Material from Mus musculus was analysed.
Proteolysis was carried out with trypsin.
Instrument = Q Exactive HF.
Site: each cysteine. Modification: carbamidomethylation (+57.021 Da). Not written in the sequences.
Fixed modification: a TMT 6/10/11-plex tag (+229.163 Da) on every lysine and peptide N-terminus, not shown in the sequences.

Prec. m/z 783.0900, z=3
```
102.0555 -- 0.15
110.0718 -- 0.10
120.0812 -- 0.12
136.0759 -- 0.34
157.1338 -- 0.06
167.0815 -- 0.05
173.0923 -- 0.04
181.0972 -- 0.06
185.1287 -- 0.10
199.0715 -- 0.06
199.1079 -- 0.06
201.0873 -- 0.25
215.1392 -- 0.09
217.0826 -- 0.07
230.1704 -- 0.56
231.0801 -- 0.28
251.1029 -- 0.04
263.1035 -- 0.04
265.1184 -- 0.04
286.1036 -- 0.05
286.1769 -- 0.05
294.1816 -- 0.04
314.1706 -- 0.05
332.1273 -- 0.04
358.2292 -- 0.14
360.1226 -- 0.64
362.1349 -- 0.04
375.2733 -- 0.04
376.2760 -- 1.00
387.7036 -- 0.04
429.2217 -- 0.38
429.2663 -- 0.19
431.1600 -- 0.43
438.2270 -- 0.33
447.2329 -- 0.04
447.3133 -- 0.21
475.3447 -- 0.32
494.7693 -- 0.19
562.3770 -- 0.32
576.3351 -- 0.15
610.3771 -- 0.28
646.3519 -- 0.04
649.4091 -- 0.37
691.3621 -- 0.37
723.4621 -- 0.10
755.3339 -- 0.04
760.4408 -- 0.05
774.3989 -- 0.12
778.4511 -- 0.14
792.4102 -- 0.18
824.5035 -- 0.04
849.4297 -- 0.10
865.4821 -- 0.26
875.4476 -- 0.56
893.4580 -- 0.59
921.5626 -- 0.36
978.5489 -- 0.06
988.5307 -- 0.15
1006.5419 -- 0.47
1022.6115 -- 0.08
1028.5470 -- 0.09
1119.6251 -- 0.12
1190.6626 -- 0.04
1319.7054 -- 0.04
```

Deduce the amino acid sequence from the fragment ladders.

The precursor, m/z 783.0900 with charge state 3+, has neutral mass 2346.248 Da.

The y-ion series, read from the C-terminus, with a start of 19.018 (water plus a proton):
y1 376.2760: +357.2582 = K(+229.16)
y2 475.3447: +99.0687 = V
y3 562.3770: +87.0323 = S
y4 649.4091: +87.0321 = S
y5 778.4511: +129.0420 = E
y6 865.4821: +87.0310 = S
y7 1028.5470: +163.0649 = Y
Interval from the last y ion to the full peptide (MH+): 1318.71 = an open gap

The b series is read from the N-terminus and starts from a proton (1.007):
b1 358.2292: +357.2219 = Q with the terminal +229.16
b2 429.2663: +71.0371 = A
b3 576.3351: +147.0688 = F
b4 691.3621: +115.0270 = D
b5 792.4102: +101.0481 = T
b6 893.4580: +101.0478 = T
b7 1006.5419: +113.0839 = L/I
b8 1119.6251: +113.0832 = L/I
b9 1190.6626: +71.0375 = A
b10 1319.7054: +129.0428 = E

Spectrum assigned to QAFDTTLLAEYSESSVK (calc. 2346.236 Da). The mass differences alone cannot distinguish L from I.

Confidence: 0.99
Peak labels:
376.28,y1
893.46,b6
875.45,b6-H2O
230.17,cleaved tag
1006.54,b7
649.41,y4
691.36,b4
136.08,imm Y
475.34,y2
562.38,y3
865.48,y6
201.09,internal AE
429.27,b2
792.41,b5
102.06,imm E
576.34,b3
988.53,b7-H2O
358.23,b1
778.45,y5
774.40,b5-H2O
1119.63,b8
120.08,imm F
185.13,internal LA
215.14,internal TL
1028.55,y7
217.08,internal DT
978.55,a7
199.07,internal DT-H2O
157.13,internal LA-CO
760.44,y5-H2O
314.17,internal LAE
251.10,internal YS
1190.66,b9
1319.71,b10
263.10,internal FD
173.09,internal AE-CO